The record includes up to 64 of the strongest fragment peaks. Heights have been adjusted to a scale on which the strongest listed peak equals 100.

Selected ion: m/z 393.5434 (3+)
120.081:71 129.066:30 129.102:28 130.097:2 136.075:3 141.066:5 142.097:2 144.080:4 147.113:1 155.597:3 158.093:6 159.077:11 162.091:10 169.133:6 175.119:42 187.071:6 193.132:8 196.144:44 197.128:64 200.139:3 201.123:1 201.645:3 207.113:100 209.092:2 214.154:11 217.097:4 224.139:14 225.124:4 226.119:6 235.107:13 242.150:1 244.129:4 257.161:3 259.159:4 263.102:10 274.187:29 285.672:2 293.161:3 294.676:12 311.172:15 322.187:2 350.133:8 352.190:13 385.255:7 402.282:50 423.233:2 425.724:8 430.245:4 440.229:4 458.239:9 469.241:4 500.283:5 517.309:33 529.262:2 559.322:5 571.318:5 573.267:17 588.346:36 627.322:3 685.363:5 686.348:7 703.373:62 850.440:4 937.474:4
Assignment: QISFDADKVR 99%
Modifications: none
Calculated mass: 1177.6091 Da
Mass error: -0.6 ppm
Explained intensity: 73%
Bond coverage: 8 of 9
Protein match: Small ribosomal subunit protein bS16 (rpsP, P62239)
Organism: Treponema denticola
Observed mass: 1177.608 Da
Stretches of unproven order: Q1-I2
Fragment matches: 120.081 is Imm-F | 158.093 is y1-NH3 | 159.077 is internal-DA-CO | 175.119 is y1 | 187.071 is internal-DA | 193.132 is y3-NH3 2+ | 201.123 is internal-IS | 201.645 is y3 2+ | 207.113 is internal-SF-CO | 214.154 is a2 | 217.097 is internal-SF-H2O | 224.139 is b2-H2O | 225.124 is b2-NH3 | 235.107 is internal-SF | 242.150 is b2 | 244.129 is internal-DK | 257.161 is y2-NH3 | 259.159 is y4 2+ | 263.102 is internal-FD | 274.187 is y2 | 285.672 is y5-H2O 2+ | 294.676 is y5 2+ | 311.172 is b3-H2O | 350.133 is internal-SFD | 352.190 is y6 2+ | 385.255 is y3-NH3 | 402.282 is y3 | 425.724 is y7 2+ | 458.239 is b4-H2O | 469.241 is y8 2+ | 500.283 is y4-NH3 | 517.309 is y4 | 571.318 is y5-NH3 | 573.267 is b5-H2O | 588.346 is y5 | 685.363 is y6-H2O | 686.348 is y6-NH3 | 703.373 is y6 | 850.440 is y7 | 937.474 is y8

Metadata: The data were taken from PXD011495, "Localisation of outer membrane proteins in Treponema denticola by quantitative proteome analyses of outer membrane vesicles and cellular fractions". The analysed material came from Treponema denticola ATCC 35405. Label-free proteomics of Treponema denticola outer membrane vesicles and cellular fractions to localise outer membrane proteins and lipoproteins. Whole cell samples are compared with other fractions across replicates. Sample conditions: strain: ATCC 35405. The protease used was trypsin. Spectra were acquired on Q Exactive.